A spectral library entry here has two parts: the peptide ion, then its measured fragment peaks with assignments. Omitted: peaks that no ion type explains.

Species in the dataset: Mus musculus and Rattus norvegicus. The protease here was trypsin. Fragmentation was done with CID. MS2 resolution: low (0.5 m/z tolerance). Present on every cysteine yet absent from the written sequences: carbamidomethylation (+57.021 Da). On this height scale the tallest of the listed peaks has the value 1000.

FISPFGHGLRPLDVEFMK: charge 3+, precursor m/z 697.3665
233.16;73 a2,
348.28;24 b3,
425.33;27 y3,
581.85;227 y15^3+,
610.88;729 y16^3+,
750.05;83 y13^2+,
786.26;52 b7,
787.44;23 b7 isotope,
823.61;104 y14^2+,
872.20;490 y15^2+,
906.81;118 b16^2+ or y16-H2O^2+,
915.74;1000 y16^2+,
978.55;22 y8
Confidence in the match: 99%